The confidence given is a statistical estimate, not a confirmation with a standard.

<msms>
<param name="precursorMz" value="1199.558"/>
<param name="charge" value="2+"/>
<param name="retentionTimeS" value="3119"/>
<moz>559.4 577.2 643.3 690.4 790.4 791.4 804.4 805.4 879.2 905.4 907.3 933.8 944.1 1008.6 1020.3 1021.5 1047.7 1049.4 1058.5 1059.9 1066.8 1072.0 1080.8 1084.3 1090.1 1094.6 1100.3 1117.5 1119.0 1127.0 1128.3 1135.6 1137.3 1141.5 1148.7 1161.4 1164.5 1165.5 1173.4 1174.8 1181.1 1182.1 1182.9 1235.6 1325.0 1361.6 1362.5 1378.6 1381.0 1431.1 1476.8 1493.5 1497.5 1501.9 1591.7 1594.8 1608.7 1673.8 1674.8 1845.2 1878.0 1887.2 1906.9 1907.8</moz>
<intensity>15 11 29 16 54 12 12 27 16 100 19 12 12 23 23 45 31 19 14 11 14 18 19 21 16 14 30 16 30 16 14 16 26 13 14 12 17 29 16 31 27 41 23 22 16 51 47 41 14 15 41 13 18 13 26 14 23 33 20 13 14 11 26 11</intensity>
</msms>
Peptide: QQHVTMPARDVDDDFFEYGK 0.90
Modifications: none
Theoretical neutral mass: 2397.0696 Da
Matched intensity: 42%
Bonds covered: 6 of 19
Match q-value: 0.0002
Fragment annotation: {"b5-NH3": 577.2, "y5": 643.3, "y6": 790.4, "y6 13C": 791.4, "b7-H2O": 804.4, "b7-NH3": 805.4, "y7": 905.4, "a9": 1021.5, "y9-H2O or b19-H2O²⁺": 1117.5, "y9 or y19²⁺": 1135.6, "b10": 1164.5, "a11": 1235.6, "b12-NH3": 1361.6, "b12-NH3 13C": 1362.5, "b12": 1378.6, "b13": 1493.5, "b14-NH3": 1591.7, "b14": 1608.7, "y14": 1673.8, "y14 13C": 1674.8}

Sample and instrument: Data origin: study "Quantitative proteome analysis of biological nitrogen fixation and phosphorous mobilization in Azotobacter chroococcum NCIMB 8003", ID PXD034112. Recorded for this sample: organism: Azotobacter chroococcum; strain: NCIMB 8003; material: cells. Digested with trypsin. Mass spectrometer: Orbitrap Fusion. Fragmentation method: CID. Low-resolution MS/MS; allow 0.5 m/z on fragment masses.